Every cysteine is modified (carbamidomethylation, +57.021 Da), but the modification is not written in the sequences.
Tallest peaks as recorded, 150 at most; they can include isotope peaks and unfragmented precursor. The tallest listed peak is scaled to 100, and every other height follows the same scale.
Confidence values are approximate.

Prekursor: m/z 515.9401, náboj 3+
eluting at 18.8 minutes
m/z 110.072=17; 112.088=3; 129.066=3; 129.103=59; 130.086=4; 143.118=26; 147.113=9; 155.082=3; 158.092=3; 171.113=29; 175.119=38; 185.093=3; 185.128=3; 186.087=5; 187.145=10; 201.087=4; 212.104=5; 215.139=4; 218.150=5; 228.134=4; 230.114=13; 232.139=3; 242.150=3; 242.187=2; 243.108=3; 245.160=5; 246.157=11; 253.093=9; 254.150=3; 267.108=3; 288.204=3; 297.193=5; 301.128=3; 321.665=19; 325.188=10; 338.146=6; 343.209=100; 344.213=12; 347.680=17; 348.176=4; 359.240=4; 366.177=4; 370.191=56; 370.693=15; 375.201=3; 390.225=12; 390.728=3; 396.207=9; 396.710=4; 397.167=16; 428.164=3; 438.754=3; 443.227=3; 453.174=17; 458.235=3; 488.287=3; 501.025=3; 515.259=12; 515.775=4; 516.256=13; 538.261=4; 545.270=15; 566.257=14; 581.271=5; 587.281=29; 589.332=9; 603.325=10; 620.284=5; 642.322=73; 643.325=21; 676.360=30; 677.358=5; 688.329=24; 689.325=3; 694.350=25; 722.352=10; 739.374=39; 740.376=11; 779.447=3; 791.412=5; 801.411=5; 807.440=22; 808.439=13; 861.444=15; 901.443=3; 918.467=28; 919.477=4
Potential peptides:
1. LKAEHDLPPSDPAR (firm, 98%)
Mods: none
Elemental formula: C67H108N20O22
Theoretical neutral mass: 1544.7947 Da
Precursor error: +2.4 ppm
Bonds covered: 9 of 13
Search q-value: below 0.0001
From protein: chorismate mutase (Pden_3880, A1B8V2)
Position in protein: 61-74
Species: Paracoccus denitrificans
Neutral mass: 1544.798 Da
Order not shown by the fragments: L1-K2, A3-D6
Interpreted peaks:
mz,ion
343.209,y3
642.322,y6
370.191,y7++
739.374,y7
175.119,y1
694.350,b6
807.440,b7
643.325,y6 M+1
321.665,y6++
453.174,int. AEHD
110.072,immonium H
347.680,b6++
545.270,y5
370.693,y7++ M+1
808.439,b7 M+1
344.213,y3 M+1
740.376,y7 M+1
246.157,y2
722.352,y7-NH3
253.093,int. HD
338.146,int. AEH
201.087,int. AE
366.177,int. HDL
458.235,y4
112.088,immonium R-NH3
158.092,y1-NH3
779.447,a7
185.093,int. PS
267.108,int. EH
242.187,b2

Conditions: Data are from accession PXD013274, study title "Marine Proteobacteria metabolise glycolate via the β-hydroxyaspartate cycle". The sample derives from Paracoccus denitrificans PD1222. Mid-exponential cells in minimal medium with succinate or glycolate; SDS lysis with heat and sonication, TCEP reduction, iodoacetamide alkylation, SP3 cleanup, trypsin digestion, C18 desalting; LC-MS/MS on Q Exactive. Sample conditions: strain: PD1222; material: cells; time: mid-exponential phase; extract: SDS lysate, tryptic peptides (SP3). Digested with trypsin. Instrument used: Q Exactive.